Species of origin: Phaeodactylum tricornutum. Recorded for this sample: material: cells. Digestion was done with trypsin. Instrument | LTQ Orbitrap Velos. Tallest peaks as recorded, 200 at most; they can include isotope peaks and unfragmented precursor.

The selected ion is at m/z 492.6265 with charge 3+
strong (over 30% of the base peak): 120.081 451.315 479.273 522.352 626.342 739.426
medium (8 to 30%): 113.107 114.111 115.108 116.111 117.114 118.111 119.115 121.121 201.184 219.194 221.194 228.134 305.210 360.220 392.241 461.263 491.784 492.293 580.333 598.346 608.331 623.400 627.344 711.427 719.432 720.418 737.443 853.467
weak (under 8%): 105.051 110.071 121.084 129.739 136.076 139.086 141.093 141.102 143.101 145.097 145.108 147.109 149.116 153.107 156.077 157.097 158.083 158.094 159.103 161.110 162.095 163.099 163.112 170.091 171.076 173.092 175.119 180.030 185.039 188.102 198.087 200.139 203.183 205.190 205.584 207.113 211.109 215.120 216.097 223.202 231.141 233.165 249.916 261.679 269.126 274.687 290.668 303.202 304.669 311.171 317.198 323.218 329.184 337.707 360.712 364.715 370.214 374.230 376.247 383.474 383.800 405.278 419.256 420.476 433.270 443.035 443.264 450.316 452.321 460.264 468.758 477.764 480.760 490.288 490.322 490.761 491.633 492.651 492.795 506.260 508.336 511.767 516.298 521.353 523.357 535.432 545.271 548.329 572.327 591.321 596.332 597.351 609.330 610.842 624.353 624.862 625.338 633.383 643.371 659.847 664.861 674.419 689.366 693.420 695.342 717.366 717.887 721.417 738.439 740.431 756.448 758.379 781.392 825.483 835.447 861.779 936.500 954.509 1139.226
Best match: [+304.2054]-SSFLNTAK[+304.2054]
Confidence: 0.99
Alternative assignments: none close
Modifications: an iTRAQ 8-plex tag on the N-terminus and an iTRAQ 8-plex tag on K8
Formula: C52[13C]14H110N16[15N]2O19
Explained intensity: 63%
Cleavages seen: 7 of 7
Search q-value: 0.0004
Observed mass: 1474.858 Da
Order not shown by the fragments: none
Identified fragments:
- reporter ion, 113.107
- reporter ion, 114.111
- reporter ion, 115.108
- reporter ion, 116.111
- reporter ion, 117.114
- reporter ion, 118.111
- reporter ion, 119.115
- reporter ion, 121.121
- internal TA-CO, 145.097
- internal TA, 173.092
- internal NT-CO, 188.102
- internal NT-H2O, 198.087
- internal LN-CO, 200.139
- internal NT, 216.097
- internal LN, 228.134
- y2^2, 261.679
- whole tag, 305.210
- y4-H2O^2, 360.220
- y4-NH3^2, 360.712
- b1, 392.241
- y1, 451.315
- y1 M+1, 452.321
- b2-H2O, 461.263
- b2, 479.273
- y2, 522.352
- y2 M+1, 523.357
- a3, 598.346
- b3-H2O, 608.331
- b3-H2O M+1, 609.330
- y3, 623.400
- b3, 626.342
- b3 M+1, 627.344
- a4, 711.427
- y4-H2O, 719.432
- y4-NH3, 720.418
- y4-NH3 M+1, 721.417
- y4, 737.443
- b4, 739.426
- b4 M+1, 740.431
- b5, 853.467
- b6-H2O, 936.500
- b6, 954.509